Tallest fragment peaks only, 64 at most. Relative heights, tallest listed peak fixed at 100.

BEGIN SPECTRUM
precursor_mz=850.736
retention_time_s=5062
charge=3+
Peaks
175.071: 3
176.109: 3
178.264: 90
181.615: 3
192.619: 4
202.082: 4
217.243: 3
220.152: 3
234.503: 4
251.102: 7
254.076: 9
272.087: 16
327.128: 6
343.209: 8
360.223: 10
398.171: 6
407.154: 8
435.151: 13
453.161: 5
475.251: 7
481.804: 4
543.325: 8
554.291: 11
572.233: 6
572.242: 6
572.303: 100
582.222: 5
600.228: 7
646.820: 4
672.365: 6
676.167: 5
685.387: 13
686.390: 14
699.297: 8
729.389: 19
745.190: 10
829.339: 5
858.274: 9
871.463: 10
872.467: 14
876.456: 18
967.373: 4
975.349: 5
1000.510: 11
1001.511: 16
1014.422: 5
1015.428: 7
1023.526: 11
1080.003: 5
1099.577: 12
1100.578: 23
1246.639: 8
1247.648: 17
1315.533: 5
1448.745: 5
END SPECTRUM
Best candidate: C(+57.02)EDC(+57.02)Q(-17.03)SLVKPDIVFFGESLPAR
Chance of being right: 40%
Precursor neutral mass: 2549.186 Da
Matched peaks: 343.209 (y3), 543.325 (y5), 672.365 (y6), 676.167 (b5), 729.389 (y7), 745.190 (b6-H2O), 858.274 (b7-H2O), 876.456 (y8), 975.349 (b8), 1023.526 (y9), 1315.533 (b11)

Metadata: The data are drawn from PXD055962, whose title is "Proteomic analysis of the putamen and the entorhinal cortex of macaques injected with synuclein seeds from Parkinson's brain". Enzyme used for proteolysis: trypsin. Mass spectrometer: Orbitrap Fusion Lumos. Fragmentation method: HCD.